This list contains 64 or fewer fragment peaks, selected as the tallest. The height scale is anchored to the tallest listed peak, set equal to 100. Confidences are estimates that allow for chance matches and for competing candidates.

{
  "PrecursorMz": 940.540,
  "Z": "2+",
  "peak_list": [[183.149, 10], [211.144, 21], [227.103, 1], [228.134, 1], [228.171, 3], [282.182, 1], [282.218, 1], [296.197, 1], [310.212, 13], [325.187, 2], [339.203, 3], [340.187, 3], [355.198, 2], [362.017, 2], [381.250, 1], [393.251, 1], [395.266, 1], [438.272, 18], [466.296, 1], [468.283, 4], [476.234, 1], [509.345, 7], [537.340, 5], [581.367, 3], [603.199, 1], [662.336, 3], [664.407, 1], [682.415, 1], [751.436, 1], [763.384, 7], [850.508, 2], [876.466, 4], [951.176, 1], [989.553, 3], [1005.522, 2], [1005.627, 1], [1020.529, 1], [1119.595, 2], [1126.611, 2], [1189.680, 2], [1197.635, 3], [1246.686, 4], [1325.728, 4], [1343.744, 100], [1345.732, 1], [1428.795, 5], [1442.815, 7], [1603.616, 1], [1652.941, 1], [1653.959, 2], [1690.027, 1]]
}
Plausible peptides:
1) AGVPLVPGSLLITSVEEAK [firm]
Modified residues: none; Formula: C85H146N20O27; Calculated mass: 1879.0666 Da; Intensity explained: 81%; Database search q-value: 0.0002; Protein's organism: Saccharomyces cerevisiae
Ions assigned:
183.149  int PL-CO
211.144  int PL
228.134  b3
310.212  int VPL
325.187  b4
355.198  int PGSL
438.272  b5
468.283  int PGSLL
476.234  y4
509.345  a6
537.340  b6
581.367  int PGSLLI
662.336  y6
763.384  y7
876.466  y8
989.553  y9
1246.686  y12
1325.728  y13-H2O
1343.744  y13
1442.815  y14
1652.941  y16

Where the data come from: Species of origin: Saccharomyces cerevisiae. Sample conditions: material: affinity pull-down eluate. Cleavage enzyme: trypsin. Data were collected on Orbitrap Fusion Lumos. Peaks come from MaxQuant's processed lists, in which most multiply charged fragments are given as 1+.